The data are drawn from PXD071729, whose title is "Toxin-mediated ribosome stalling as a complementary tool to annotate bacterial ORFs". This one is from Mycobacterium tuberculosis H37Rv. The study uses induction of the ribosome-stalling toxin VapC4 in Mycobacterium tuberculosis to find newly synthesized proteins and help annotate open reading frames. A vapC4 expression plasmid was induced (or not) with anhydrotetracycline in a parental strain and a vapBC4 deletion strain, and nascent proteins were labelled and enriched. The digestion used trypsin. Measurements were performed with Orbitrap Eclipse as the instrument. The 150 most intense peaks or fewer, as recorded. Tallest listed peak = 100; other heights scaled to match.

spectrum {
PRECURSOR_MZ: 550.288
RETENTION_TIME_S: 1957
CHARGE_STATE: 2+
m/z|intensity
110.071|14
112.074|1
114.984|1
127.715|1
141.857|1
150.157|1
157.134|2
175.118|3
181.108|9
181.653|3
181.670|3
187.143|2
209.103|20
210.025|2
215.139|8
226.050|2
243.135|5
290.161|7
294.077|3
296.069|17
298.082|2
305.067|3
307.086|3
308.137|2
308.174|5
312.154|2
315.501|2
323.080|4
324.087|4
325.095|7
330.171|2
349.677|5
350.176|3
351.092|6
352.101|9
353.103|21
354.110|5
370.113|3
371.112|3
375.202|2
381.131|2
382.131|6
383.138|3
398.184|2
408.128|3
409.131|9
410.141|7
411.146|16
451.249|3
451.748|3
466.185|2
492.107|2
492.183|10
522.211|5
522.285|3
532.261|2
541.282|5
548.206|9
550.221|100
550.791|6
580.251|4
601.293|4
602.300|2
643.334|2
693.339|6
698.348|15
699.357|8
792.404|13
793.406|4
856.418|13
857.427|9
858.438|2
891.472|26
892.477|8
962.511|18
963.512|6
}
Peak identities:
y8 891.472
b2 209.103
y9 962.511
imm(H) 110.071
y7 792.404
a2 181.108
y8 isotope 892.477
b3-18 290.161
y6 693.339
y9 isotope 963.512
b3 308.174
parent-18^2+ 541.282
y7 isotope 793.406
y5 580.251
y1 175.118
Possible sequences:
- HAVVIC(cam)TGSR: 99%
Mods: carbamidomethylation on C6
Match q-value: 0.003
Stretches of unproven order: C6-S9